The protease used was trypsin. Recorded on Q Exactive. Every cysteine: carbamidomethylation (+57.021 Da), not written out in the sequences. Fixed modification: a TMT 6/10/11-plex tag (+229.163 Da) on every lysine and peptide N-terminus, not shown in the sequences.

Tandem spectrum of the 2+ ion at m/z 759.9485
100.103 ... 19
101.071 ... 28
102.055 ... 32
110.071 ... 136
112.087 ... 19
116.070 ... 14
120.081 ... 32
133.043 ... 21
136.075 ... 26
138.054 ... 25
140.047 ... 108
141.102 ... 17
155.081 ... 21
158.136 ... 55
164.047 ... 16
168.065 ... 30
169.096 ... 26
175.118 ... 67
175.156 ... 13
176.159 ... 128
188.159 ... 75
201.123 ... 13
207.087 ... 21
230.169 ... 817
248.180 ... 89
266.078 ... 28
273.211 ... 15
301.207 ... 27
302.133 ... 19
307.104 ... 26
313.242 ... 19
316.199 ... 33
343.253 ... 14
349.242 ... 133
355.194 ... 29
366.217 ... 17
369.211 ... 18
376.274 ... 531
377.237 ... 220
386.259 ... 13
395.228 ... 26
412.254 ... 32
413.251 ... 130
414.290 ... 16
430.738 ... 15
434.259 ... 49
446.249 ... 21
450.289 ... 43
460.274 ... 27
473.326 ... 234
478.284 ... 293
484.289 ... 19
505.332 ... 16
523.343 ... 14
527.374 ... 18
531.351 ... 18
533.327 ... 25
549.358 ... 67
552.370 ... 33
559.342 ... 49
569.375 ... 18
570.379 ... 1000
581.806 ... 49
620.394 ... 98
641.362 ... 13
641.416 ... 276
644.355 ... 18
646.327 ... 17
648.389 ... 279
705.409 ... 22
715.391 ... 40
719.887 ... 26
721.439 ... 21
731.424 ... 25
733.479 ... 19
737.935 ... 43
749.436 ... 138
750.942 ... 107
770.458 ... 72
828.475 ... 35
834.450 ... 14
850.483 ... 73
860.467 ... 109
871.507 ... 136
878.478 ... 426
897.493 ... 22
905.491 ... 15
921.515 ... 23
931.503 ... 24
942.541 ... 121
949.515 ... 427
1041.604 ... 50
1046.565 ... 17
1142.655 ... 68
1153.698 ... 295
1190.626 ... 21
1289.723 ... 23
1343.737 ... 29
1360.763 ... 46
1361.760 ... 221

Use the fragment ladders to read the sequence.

At charge 2+, a precursor m/z of 759.9485 gives a neutral mass of 1517.882 Da.

Here is the y series, read from the C-terminus and starting from water plus a proton (19.018):
y1 376.274: +357.256 = K(+229.16)
y2 473.326: +97.052 = P
y3 570.379: +97.053 = P
y4 641.416: +71.037 = A
y5 770.458: +129.042 = E
y6 871.507: +101.049 = T
y7 942.541: +71.034 = A
y8 1041.604: +99.063 = V
y9 1142.655: +101.051 = T
Intact peptide (MH+) less the final y ion: 376.23 = F with the terminal +229.16

The b series is read from the N-terminus and starts from a proton (1.007):
b1 377.237: +376.230 = F with the terminal +229.16
b2 478.284: +101.047 = T
b4 648.389: +170.105 = perhaps A + V, or G + L/I (order unknown)
b5 749.436: +101.047 = T
b6 878.478: +129.042 = E
b7 949.515: +71.037 = A
b8 1046.565: +97.050 = P
Difference between MH+ less water and the last b ion: 454.31 = perhaps K(+229.16) + P (order unknown)

The matched peptide is FTVATEAPPK, calculated mass 1517.886 Da.

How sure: 99%
Annotation: imm E 102.055 | imm F 120.081 | internal-AP-CO 141.102 | internal-AP 169.096 | internal-TV 201.123 | whole tag 230.169 | internal-ATE 302.133 | a1 349.242 | y1 376.274 | b1 377.237 | a2 450.289 | b2-H2O 460.274 | y2 473.326 | b2 478.284 | a3 549.358 | y3-H2O 552.370 | b3-H2O 559.342 | y3 570.379 | a4 620.394 | y4 641.416 | b4 648.389 | a5 721.439 | b5-H2O 731.424 | b5 749.436 | p-H2O^2 750.942 | y5 770.458 | a6 850.483 | b6-H2O 860.467 | y6 871.507 | b6 878.478 | a7 921.515 | b7-H2O 931.503 | y7 942.541 | b7 949.515 | y8 1041.604 | b8 1046.565 | y9 1142.655